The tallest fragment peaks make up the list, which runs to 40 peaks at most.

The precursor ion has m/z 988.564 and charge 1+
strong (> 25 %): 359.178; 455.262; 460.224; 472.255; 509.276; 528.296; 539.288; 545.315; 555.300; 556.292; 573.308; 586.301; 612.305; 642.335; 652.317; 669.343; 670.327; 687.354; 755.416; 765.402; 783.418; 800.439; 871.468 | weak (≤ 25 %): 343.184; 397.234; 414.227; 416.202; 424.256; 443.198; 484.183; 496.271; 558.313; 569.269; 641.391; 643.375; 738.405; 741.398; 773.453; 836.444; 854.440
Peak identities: 359.178 = internal-LMN | 416.202 = internal-MNLG | 460.224 = b4+ | 472.255 = internal-LMNL | 545.315 = a5+ | 555.300 = b5-H2O+ | 556.292 = b5-NH3+ | 573.308 = b5+ | 612.305 = b6-H2O+ | 643.375 = y7+ | 669.343 = b7-H2O+ | 670.327 = b7-NH3+ | 687.354 = b7+ | 783.418 = b8-NH3+ | 800.439 = b8+ | 854.440 = b9-NH3+ | 871.468 = b9+
Matches:
1. TLMNLGGLAV [confident]
Molecular formula: C43H77N11O13S; Monoisotopic mass: 987.5423 Da; Share of listed intensity explained: 55%; Bond coverage: 6 of 9; From protein: Transgelin-2 (TAGLN2, P37802); Residues: 128-137; Taxon: Homo sapiens

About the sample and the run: The sample material stems from Homo sapiens. Recorded for this sample: material: pancreatic islets; clinical group: non-diabetic donor; treatment: none (untreated); extract: HLA class I-bound peptides (W6/32 immunoprecipitation). The peptides were analyzed without enzymatic digestion. Run on timsTOF SCP.